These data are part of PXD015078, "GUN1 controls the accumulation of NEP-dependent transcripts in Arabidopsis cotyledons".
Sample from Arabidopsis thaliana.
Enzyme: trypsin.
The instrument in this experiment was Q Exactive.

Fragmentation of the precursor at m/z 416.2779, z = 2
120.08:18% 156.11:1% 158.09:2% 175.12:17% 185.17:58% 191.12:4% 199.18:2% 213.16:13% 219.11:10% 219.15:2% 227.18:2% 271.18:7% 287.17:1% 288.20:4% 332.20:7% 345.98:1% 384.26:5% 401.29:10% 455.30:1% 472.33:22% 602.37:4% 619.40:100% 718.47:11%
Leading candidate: LVFALLR, probability 0.99
Modifications: none
Mass error: +4.1 ppm
Bonds covered: 6 of 6
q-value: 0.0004
Precursor neutral mass: 830.541 Da
Peak assignments:
120.08:18%(immonium F) 156.11:1%(unassigned) 158.09:2%(y(1)-NH3) 175.12:17%(y(1)) 185.17:58%(a(2)) 191.12:4%(internal-FA-CO) 199.18:2%(internal-LL-CO) 213.16:13%(b(2)) 219.11:10%(internal-FA) 219.15:2%(unassigned) 227.18:2%(internal-LL) 271.18:7%(y(2)-NH3) 287.17:1%(unassigned) 288.20:4%(y(2)) 332.20:7%(internal-FAL) 345.98:1%(unassigned) 384.26:5%(y(3)-NH3) 401.29:10%(y(3)) 455.30:1%(y(4)-NH3) 472.33:22%(y(4)) 602.37:4%(y(5)-NH3) 619.40:100%(y(5)) 718.47:11%(y(6))